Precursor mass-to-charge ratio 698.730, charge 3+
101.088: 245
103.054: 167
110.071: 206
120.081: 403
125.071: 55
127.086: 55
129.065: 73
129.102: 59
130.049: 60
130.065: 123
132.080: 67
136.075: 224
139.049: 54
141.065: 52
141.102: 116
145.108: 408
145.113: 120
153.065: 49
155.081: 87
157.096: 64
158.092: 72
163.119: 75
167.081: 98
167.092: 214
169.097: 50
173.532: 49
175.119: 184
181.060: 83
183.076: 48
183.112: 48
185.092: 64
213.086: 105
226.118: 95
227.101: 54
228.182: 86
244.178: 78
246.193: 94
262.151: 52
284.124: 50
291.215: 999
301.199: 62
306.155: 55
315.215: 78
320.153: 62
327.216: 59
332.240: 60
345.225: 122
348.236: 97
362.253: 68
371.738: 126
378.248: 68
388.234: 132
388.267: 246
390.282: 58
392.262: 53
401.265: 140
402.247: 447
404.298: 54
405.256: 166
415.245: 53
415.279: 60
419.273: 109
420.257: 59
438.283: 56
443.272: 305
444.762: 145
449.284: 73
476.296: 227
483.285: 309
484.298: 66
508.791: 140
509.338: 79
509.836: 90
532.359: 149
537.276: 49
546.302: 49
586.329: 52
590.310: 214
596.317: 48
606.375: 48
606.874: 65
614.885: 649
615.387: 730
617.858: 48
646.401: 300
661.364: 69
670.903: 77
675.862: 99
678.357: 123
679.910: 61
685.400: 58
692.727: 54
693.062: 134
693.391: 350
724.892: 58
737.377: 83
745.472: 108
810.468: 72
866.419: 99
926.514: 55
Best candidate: [iTRAQ4plex]-VTMNFEPNK[iTRAQ4plex]VNIQK[iTRAQ4plex]
Probability: 99%
Modifications: an iTRAQ 4-plex tag on the N-terminus, an iTRAQ 4-plex tag on K9 and an iTRAQ 4-plex tag on K14; Theoretical neutral mass: 2093.1669 Da; Intensity explained: 42%; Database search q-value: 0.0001; Measured neutral mass: 2093.168 Da
Fragment assignments: y1 291.215; y2 419.273; y3 532.359; y4 646.401; y5 745.472; y6^2+ 509.338; y8^2+ 614.885; b1 244.178; b2 345.225; b4 590.310; b5 737.377; b6 866.419; b10^2+ 724.892; y2-H2O 401.265; y2-NH3 402.247; y8-NH3^2+ 606.375; b2-H2O 327.216; precursor-H2O^3+ 692.727; int PNK[iTRAQ4plex] 484.298; imm(F) 120.081; whole tag 145.108; y6^2+ iso1 509.836; y8-NH3^2+ iso1 606.874; y8^2+ iso1 615.387

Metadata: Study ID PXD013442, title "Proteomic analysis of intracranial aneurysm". The sample was obtained from Homo sapiens. Sample conditions: material: brain vessel tissue; groups in itraq mix: control and three intracranial aneurysm subgroups (pooled). The proteins had been digested by trypsin. Instrument: LTQ Orbitrap (fragmentation by HCD).